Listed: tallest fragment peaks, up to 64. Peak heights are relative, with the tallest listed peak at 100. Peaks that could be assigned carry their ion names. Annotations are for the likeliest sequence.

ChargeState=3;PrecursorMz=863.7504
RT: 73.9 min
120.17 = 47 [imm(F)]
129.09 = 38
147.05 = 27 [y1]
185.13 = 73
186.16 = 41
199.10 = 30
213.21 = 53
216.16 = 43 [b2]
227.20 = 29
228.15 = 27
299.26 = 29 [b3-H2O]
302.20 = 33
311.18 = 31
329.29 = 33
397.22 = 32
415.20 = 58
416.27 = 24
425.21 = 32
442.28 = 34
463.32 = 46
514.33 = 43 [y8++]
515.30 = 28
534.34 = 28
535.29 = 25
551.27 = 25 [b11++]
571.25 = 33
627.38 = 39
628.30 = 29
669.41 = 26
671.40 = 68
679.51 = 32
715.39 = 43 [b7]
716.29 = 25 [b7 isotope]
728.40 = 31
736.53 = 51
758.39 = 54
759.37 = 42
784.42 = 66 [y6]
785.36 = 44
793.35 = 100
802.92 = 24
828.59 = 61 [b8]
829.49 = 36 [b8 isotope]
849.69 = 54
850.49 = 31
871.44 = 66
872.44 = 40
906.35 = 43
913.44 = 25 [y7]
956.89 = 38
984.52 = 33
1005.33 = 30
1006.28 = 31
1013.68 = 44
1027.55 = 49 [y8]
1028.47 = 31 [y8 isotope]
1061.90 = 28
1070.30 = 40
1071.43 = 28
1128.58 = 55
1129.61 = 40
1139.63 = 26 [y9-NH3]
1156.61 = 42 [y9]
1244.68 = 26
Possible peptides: {"KSTLEGVISQGDAFENEFDDFLK": 0.90}
Modified residues: none
Formula: C115H173N27O41
Theoretical neutral mass: 2588.2282 Da
Intensity explained: 25%
Cleavages seen: 9 of 22
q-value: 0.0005
From protein: Dystonin-like (A0A913WYD5)
Position in protein: 6658-6680
Organism: Exaiptasia diaphana
Precursor neutral mass: 2588.229 Da
Residues whose order the peaks leave open: K1-S2, T3-V7, S9-G11, D12-F14, F18-L22

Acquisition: Organism of origin: Exaiptasia diaphana. Sample details: material: host tissue fraction (symbionts removed). Digestion enzyme: trypsin. Instrument: Orbitrap Fusion Lumos, HCD. Fragment masses are of low resolution, good to about 0.5 m/z.